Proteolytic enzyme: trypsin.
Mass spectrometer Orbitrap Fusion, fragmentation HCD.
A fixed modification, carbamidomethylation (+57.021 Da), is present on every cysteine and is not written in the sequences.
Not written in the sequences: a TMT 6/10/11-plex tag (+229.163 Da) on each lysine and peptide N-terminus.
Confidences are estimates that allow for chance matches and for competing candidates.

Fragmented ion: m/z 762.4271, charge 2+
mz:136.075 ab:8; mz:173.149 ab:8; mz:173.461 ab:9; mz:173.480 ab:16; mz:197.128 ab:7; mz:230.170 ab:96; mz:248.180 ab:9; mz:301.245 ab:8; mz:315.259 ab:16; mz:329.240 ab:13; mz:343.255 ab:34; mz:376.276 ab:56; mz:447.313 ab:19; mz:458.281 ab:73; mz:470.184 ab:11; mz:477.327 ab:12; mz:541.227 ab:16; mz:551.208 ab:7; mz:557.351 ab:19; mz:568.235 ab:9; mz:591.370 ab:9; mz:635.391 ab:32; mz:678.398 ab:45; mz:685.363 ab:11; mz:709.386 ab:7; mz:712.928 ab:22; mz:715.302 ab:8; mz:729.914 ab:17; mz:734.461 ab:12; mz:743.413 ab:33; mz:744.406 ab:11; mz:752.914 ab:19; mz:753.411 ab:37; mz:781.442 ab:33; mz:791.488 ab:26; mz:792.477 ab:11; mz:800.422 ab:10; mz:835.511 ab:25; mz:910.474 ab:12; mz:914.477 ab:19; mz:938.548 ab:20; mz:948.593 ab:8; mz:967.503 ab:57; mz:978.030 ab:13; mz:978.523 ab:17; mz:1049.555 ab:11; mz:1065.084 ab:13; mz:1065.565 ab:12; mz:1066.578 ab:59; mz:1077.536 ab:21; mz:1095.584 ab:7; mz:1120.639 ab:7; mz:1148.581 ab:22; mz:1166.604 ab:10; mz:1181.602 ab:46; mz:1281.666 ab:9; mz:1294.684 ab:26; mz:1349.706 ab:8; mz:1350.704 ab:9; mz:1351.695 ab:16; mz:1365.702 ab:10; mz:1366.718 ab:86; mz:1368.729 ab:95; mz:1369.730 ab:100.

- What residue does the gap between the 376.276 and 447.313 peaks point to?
  The spacing of 71.037 matches alanine (A), whose residue mass is 71.037.

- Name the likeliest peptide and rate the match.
  LDVGEGNYAK (confidence 0.99)

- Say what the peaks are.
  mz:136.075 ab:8 Imm-Y; mz:173.149 ab:8 none; mz:173.461 ab:9 none; mz:173.480 ab:16 none; mz:197.128 ab:7 none; mz:230.170 ab:96 intact tag; mz:248.180 ab:9 none; mz:301.245 ab:8 none; mz:315.259 ab:16 a(1); mz:329.240 ab:13 none; mz:343.255 ab:34 b(1); mz:376.276 ab:56 y(1); mz:447.313 ab:19 y(2); mz:458.281 ab:73 b(2); mz:470.184 ab:11 none; mz:477.327 ab:12 none; mz:541.227 ab:16 none; mz:551.208 ab:7 none; mz:557.351 ab:19 b(3); mz:568.235 ab:9 none; mz:591.370 ab:9 none; mz:635.391 ab:32 none; mz:678.398 ab:45 none; mz:685.363 ab:11 none; mz:709.386 ab:7 none; mz:712.928 ab:22 none; mz:715.302 ab:8 none; mz:729.914 ab:17 none; mz:734.461 ab:12 none; mz:743.413 ab:33 b(5); mz:744.406 ab:11 none; mz:752.914 ab:19 none; mz:753.411 ab:37 none; mz:781.442 ab:33 y(5); mz:791.488 ab:26 none; mz:792.477 ab:11 none; mz:800.422 ab:10 none; mz:835.511 ab:25 none; mz:910.474 ab:12 y(6); mz:914.477 ab:19 b(7); mz:938.548 ab:20 none; mz:948.593 ab:8 none; mz:967.503 ab:57 y(7); mz:978.030 ab:13 none; mz:978.523 ab:17 none; mz:1049.555 ab:11 y(8)-NH3; mz:1065.084 ab:13 none; mz:1065.565 ab:12 none; mz:1066.578 ab:59 y(8); mz:1077.536 ab:21 b(8); mz:1095.584 ab:7 none; mz:1120.639 ab:7 none; mz:1148.581 ab:22 b(9); mz:1166.604 ab:10 none; mz:1181.602 ab:46 y(9); mz:1281.666 ab:9 none; mz:1294.684 ab:26 none; mz:1349.706 ab:8 none; mz:1350.704 ab:9 none; mz:1351.695 ab:16 none; mz:1365.702 ab:10 none; mz:1366.718 ab:86 none; mz:1368.729 ab:95 none; mz:1369.730 ab:100 none.

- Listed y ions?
  y1, y2, y5, y6, y7, y8 and y9.